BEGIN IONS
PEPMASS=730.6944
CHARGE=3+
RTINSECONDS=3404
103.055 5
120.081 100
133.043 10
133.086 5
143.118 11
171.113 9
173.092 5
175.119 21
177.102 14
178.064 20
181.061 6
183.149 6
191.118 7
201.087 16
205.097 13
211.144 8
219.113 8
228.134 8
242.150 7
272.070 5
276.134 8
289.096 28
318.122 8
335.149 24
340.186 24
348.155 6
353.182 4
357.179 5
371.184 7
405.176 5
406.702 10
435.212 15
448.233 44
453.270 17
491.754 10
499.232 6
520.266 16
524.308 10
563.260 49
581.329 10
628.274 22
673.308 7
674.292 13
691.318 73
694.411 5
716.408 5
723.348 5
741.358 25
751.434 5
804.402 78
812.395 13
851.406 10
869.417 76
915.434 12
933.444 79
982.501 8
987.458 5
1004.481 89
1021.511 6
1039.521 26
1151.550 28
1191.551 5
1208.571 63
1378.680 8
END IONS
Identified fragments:
175.119	y1+
335.149	y2+
448.233	y3+
563.260	y4+
691.318	y5+
804.402	y6+
933.444	y7+
1004.481	y8+
1151.550	y9+
1208.571	y10+
1378.680	y12+
289.096	b2+
499.232	b4+
628.274	b5+
741.358	b6+
812.395	b7+
869.417	b8+
982.501	b9+
1039.521	b10+
318.122	y2-NH3+
673.308	y5-H2O+
674.292	y5-NH3+
915.434	y7-H2O+
987.458	y8-NH3+
1191.551	y10-NH3+
272.070	b2-NH3+
723.348	b6-H2O+
851.406	b8-H2O+
1021.511	b10-H2O+
133.043	a1+
143.118	internal GL-CO
171.113	internal GL
173.092	internal AE-CO
177.102	internal GF-CO
183.149	internal PL-CO
191.118	internal FA-CO
201.087	internal AE
205.097	internal GF
211.144	internal PL
219.113	internal FA
228.134	internal GLG
242.150	internal LQ
276.134	internal GFA
340.186	internal PLE
348.155	internal FAE
357.179	internal LQD
405.176	internal GFAE
453.270	internal PLEL
524.308	internal PLELA
581.329	internal PLELAG
120.081	immonium F
What it could be:
1) C(cam)QPLELAGLGFAELQDLC(cam)R	confident, 99%
Elemental formula: C94H152N26O30S2
Calculated mass: 2189.0609 Da
Precursor error: +0.2 ppm
Cleavages seen: 16 of 18
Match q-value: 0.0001
From protein: Troponin I, cardiac muscle (TNNI3, P19429)
Neutral mass: 2189.061 Da
Residues whose order the peaks leave open: C1-Q2, P3-L4

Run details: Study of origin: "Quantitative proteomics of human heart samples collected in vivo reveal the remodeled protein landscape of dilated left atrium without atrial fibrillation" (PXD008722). Sample source (organism): Homo sapiens. Experimental condition: material: right atrium biopsy; clinical group: mitral valve regurgitation; fraction: 5. Proteolysis: trypsin. Acquisition details: instrument Q Exactive, fragmentation HCD.